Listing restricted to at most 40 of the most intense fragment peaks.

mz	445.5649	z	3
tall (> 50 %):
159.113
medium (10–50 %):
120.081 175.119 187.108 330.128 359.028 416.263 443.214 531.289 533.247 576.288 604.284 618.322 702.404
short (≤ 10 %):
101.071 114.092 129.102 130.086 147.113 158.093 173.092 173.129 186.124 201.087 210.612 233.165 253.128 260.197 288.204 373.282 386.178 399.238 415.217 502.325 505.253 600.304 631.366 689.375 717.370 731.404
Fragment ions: 175.119 y1 +R | 288.204 y2 +I | 416.263 y3 +Q | 531.289 y4 +D | 618.322 y5 +S | 731.404 y6 +L | 386.178 b3 +NRD | 533.247 b4 +F | 604.284 b5 +A | 717.370 b6 +L | 158.093 y1-NH3 | 399.238 y3-NH3 | 505.253 a4 | 576.288 a5 | 689.375 a6 | 101.071 Q immonium | 120.081 F immonium
Top candidate: NRDFALSDQIR (high, 99%)
PTMs: none
Elemental formula: C56H91N19O19
Theoretical neutral mass: 1333.6739 Da
Error: -0.7 ppm
Matched intensity: 40%
Taxon: Bacillus subtilis
Observed mass: 1333.673 Da

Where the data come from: Origin (species): Bacillus subtilis subsp. subtilis str. 168. Recorded for this sample: strain: 168. Digestion of the proteins employed trypsin. Spectra from Q Exactive.